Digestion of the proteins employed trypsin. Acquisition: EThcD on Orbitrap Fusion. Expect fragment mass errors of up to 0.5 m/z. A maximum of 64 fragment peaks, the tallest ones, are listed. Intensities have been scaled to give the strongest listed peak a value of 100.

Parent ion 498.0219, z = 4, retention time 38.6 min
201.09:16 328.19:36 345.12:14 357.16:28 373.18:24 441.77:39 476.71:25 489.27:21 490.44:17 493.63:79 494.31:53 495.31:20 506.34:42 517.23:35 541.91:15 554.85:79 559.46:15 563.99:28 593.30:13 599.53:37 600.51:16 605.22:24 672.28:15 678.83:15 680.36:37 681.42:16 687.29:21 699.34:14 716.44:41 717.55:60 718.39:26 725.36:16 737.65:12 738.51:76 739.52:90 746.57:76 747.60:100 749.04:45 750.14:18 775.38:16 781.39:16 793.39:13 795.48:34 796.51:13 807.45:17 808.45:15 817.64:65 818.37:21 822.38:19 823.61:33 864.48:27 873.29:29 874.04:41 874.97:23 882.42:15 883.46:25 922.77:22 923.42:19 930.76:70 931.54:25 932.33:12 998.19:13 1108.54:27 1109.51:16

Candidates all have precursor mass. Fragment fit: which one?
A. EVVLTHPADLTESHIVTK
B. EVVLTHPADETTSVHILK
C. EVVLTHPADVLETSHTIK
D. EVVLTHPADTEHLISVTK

The answer is EVVLTHPADETTSVHILK, option B.

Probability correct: 99%
Peak assignments:
y3	373.18
y14²⁺	775.38
y14³⁺	517.23
z3	357.16
z4	494.31
z5	593.30
z6	680.36
z7	781.39
z8	882.42
z9²⁺	506.34
z10²⁺	563.99
z11²⁺	599.53
z13²⁺	716.44
z15²⁺	823.61
z17²⁺	922.77
b3	328.19
c3	345.12
c5	559.46
c7	793.39
c8	864.48
c10	1108.54
c10²⁺	554.85
c13²⁺	699.34
c14²⁺	749.04
c15²⁺	817.64
c16²⁺	874.04
a2	201.09
c17²⁺ or y17²⁺	930.76
precursor-H2O⁴⁺	493.63